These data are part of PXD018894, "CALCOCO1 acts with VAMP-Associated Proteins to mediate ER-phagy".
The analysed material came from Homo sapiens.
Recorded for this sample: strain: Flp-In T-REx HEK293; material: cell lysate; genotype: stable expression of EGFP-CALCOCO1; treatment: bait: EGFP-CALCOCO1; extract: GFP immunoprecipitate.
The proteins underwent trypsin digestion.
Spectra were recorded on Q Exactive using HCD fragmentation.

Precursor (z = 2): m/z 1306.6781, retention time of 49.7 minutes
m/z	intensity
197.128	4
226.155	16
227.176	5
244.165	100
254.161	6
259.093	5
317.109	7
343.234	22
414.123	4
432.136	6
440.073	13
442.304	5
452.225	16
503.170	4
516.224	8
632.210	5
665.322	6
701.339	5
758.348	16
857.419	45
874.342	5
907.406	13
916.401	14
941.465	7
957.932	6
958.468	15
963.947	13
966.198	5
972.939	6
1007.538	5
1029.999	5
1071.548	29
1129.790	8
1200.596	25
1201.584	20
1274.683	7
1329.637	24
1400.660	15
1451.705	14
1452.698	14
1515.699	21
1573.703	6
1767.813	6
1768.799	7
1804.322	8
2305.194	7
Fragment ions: 244.165 y2 +PK, 343.234 y3 +V, 442.304 y4 +V, 254.161 b2 +RP, 516.224 b4 +M(ox)D, 758.348 b6 +EL, 857.419 b7 +V, 958.468 b8 +T, 1071.548 b9 +L, 1200.596 b10 +E, 1329.637 b11 +E, 1400.660 b12 +A, 1515.699 b13 +D, 916.401 b17^2+, 972.939 b18^2+ +I, 226.155 y2-H2O, 452.225 b4-CH4SO, 1451.705 b13-CH4SO, 1767.813 b17-CH4SO, 907.406 b17-H2O^2+, 963.947 b18-H2O^2+, 2305.194 b22-CH4SO, 1274.683 p-CH4SO^2+, 197.128 internal VP, 227.176 internal IL, 259.093 internal EE, 317.109 internal DGGS, 1452.698 b13-CH4SO iso1
First choice: RPM(ox)DELVTLEEADGGSDILLVVPK 0.98
Elemental formula: C113H190N28O40S | Share of listed intensity explained: 79% | Cleavages seen: 15 of 23 | Protein match: Calcium-binding and coiled-coil domain-containing protein 1 (CALCOCO1, Q9P1Z2) | Organism: Homo sapiens | Neutral mass: 2611.342 Da | Termini: one end was not made by the enzyme | Order not fixed by the main ion series: R1-P2, M3-D4, E5-L6, G14-D17, P23-K24